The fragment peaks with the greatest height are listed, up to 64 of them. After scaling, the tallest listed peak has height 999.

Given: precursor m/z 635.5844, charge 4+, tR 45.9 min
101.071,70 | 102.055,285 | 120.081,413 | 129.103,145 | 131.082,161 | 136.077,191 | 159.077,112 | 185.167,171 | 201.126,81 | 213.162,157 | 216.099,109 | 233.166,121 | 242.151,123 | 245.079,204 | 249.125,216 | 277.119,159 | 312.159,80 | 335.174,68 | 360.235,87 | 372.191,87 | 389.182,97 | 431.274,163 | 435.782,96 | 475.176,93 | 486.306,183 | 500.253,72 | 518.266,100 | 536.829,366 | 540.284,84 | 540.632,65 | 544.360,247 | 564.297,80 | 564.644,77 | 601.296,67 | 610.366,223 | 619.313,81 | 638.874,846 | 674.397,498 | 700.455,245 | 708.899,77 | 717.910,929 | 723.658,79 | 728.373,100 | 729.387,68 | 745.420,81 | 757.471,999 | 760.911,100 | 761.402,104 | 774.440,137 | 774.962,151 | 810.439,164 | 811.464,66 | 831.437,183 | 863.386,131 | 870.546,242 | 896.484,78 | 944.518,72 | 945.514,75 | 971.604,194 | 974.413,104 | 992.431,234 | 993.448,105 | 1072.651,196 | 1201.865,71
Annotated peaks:
ion	m/z
y3	360.235
y4	431.274
y5	544.360
y7	700.455
y8	757.471
y9	870.546
y9++	435.782
y10	971.604
y10++	486.306
y11	1072.651
y11++	536.829
y12++	610.366
y13++	638.874
y14++	674.397
y15++	717.910
y16++	774.440
y18++	896.484
b2	277.119
b4	518.266
b5	619.313
b7	863.386
b8	992.431
y1-H2O	129.103
y15-H2O++	708.899
b3-H2O	372.191
b4-H2O	500.253
b5-H2O	601.296
b8-H2O	974.413
a1	102.055
a2	249.125
internal SA-CO	131.082
internal SA	159.077
internal VL-CO	185.167
internal LS	201.126
internal VL	213.162
internal SAG	216.099
internal LQ	242.151
internal ED	245.079
imm Q	101.071
imm F	120.081
Assignment: EFLQTEDELSAGFTTIGGVLAGRK (secure)
PTMs: none | Chemical formula: C112H179N29O38 | Monoisotopic mass: 2538.2966 Da | Precursor error: +4.7 ppm | Share of listed intensity explained: 79% | Bonds covered: 18 of 23 | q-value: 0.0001 | Residues whose order the peaks leave open: E1-F2, L3-Q4, G18-V19, G22-K24

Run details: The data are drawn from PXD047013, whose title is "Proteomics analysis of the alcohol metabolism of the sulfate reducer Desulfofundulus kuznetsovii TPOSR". The sample originates from Desulfofundulus sp. TPOSR. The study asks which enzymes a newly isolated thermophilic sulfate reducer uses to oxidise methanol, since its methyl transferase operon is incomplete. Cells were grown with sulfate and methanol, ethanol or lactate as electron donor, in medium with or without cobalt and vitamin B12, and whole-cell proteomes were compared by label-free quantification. Digestion protease: trypsin. Data were collected with HCD fragmentation on Orbitrap Exploris 480.